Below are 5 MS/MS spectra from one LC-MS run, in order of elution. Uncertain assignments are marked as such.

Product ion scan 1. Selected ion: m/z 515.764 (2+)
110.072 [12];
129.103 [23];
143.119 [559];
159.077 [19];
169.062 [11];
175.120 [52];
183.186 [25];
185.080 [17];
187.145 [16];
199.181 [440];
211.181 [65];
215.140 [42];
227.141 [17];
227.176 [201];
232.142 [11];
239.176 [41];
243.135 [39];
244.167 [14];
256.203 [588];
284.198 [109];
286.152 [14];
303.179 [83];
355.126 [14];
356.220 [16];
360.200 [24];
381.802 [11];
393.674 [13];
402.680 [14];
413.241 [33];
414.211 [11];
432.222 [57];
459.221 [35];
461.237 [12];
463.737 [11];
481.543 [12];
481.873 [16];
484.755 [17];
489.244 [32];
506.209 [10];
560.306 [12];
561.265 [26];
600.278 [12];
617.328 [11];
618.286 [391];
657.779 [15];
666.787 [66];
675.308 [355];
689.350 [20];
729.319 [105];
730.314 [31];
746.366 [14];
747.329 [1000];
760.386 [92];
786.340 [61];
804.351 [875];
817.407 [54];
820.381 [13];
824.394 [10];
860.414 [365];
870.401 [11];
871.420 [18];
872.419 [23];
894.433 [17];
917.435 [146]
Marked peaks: 804.351: y6; 199.181: a2; 618.286: y4; 675.308: y5; 227.176: b2; 917.435: y7; 303.179: y2; 786.340: y6-H2O; 432.222: y3; 175.120: y1; 215.140: internal LE-CO; 243.135: internal LE; 459.221: y7 2+; 413.241: b4; 356.220: b3; 286.152: y2-NH3; 402.680: y6 2+; 393.674: y6-H2O 2+; 600.278: y4-H2O; 414.211: y3-H2O
Possible peptides:
1) LLEGE[Carbamidomethyl]EQR: low
2) LLE[Carbamidomethyl]GEEQR: very low
These differ only in where the modification sits.

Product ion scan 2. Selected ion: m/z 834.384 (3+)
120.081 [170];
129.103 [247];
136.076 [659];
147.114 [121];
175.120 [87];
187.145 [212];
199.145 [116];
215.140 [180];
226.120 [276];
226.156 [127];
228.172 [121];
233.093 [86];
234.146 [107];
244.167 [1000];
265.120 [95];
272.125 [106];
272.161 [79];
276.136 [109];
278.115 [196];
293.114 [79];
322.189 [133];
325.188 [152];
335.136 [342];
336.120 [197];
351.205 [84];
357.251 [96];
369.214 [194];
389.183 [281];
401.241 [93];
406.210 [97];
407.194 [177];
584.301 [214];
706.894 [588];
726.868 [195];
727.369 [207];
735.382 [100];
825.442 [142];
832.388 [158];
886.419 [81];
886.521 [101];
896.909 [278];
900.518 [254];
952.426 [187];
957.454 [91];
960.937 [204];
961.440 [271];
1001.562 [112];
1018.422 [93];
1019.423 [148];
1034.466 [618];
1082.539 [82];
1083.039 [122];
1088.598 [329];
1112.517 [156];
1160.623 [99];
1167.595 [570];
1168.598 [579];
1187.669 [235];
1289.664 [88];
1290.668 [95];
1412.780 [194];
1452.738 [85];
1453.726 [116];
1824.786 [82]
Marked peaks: 244.167: y2; 136.076: Y immonium; 1034.466: y17 2+; 335.136: b3; 896.909: y15 2+; 961.440: y16 2+ iso1; 129.103: y1-H2O; 960.937: y16 2+; 278.115: b2; 952.426: y16-NH3 2+; 120.081: F immonium; 832.388: y14 2+; 1112.517: y19 2+; 226.156: y2-H2O; 147.114: y1; 886.521: y8; 357.251: y3; 351.205: y6 2+
Possible peptides:
1) YNGVFQEC[Propionamide]C[Carbamidomethyl]QAEDKGAC[Carbamidomethyl]LLPK: moderate

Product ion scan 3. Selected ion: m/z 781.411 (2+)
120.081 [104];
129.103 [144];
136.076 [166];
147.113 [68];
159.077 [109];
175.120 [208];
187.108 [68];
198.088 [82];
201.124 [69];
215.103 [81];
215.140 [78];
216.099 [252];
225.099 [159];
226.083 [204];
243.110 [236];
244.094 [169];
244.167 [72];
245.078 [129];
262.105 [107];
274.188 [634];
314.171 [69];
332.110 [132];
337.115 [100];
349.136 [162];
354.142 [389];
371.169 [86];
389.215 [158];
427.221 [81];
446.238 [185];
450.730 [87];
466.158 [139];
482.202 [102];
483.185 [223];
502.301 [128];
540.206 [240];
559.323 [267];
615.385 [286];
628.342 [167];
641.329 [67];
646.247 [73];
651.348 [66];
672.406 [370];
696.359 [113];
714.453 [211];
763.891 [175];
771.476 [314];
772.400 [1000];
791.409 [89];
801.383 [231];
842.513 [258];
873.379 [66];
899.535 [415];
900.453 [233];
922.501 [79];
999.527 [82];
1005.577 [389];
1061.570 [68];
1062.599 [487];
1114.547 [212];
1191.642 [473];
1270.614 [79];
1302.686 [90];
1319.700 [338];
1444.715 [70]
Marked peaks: 772.400: precursor-H2O 2+; 274.188: y2; 1062.599: y8; 1191.642: y9; 899.535: y7; 354.142: b3-NH3; 672.406: y5; 1319.700: y10; 771.476: y6; 559.323: y4; 243.110: b2; 483.185: b4-NH3; 175.120: y1; 226.083: b2-NH3; 446.238: y3; 136.076: Y immonium; 225.099: b2-H2O; 482.202: b4-H2O; 1302.686: y10-NH3; 371.169: b3; 1270.614: b10-H2O; 646.247: b5-NH3; 651.348: y10-H2O 2+; 873.379: b7-NH3
Possible peptides:
1) QNQEYQVLLD[Carbamidomethyl]VR: moderate

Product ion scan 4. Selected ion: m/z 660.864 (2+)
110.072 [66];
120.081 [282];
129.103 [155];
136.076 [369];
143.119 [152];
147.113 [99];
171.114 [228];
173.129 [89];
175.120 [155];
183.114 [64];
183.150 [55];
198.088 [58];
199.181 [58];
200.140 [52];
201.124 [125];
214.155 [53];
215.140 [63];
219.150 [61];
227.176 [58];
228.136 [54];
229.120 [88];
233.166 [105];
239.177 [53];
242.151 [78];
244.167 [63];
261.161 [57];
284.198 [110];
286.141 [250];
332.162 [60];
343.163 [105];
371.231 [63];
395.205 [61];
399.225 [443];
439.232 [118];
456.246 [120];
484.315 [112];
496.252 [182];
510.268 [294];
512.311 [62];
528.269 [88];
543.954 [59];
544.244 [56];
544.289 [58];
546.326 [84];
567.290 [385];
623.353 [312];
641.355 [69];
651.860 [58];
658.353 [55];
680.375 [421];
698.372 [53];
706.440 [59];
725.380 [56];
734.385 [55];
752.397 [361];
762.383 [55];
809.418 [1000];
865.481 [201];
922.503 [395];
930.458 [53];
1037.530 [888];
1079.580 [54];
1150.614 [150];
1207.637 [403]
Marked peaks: -
Possible peptides: no confident match

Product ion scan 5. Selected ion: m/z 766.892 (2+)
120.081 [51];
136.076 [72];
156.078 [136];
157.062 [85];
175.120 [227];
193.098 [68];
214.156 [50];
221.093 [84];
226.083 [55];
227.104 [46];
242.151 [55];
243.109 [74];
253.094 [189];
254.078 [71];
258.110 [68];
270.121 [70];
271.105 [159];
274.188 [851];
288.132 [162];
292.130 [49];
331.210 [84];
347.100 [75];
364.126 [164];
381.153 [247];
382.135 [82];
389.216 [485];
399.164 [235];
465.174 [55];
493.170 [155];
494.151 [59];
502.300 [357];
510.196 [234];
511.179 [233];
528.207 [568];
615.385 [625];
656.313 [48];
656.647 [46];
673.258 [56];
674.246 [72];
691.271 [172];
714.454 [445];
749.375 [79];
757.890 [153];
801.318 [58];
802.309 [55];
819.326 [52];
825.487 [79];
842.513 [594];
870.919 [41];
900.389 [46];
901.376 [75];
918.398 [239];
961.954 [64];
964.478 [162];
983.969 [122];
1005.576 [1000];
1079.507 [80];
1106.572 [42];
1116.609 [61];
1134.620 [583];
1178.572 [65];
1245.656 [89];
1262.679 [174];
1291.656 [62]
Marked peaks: 1005.576: y8; 274.188: y2; 615.385: y5; 842.513: y7; 1134.620: y9; 528.207: b4; 389.216: y3; 714.454: y6; 502.300: y4; 381.153: b3-H2O; 918.398: b7; 399.164: b3; 510.196: b4-H2O; 511.179: b4-NH3; 175.120: y1; 253.094: b2-H2O; 1262.679: y10; 691.271: b5; 271.105: b2; 757.890: precursor-H2O 2+; 1245.656: y10-NH3; 157.062: b1; 382.135: b3-NH3; 825.487: y7-NH3; 901.376: b7-NH3; 243.109: a2; 674.246: b5-NH3; 136.076: Y immonium; 254.078: b2-NH3; 258.110: internal QE; 1116.609: y9-H2O; 801.318: b6-H2O; 673.258: b5-H2O; 802.309: b6-NH3; 819.326: b6; 292.130: internal YQ; 900.389: b7-H2O
Possible peptides:
1) [Formyl]-QNQEYQVLLDVR: moderate

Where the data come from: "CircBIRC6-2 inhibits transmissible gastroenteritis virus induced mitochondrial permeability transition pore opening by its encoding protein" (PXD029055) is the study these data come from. The sample analysed here came from Sus scrofa domesticus. Sample details: strain: IPEC-J2; material: cells; genotype: overexpression of Flag-BIRC6-236aa; treatment: TGEV infection; dose: 1 MOI; time: 12 h after infection; extract: IgG control immunoprecipitate. The proteins were cleaved with trypsin. These are HCD spectra acquired on Orbitrap Fusion Lumos.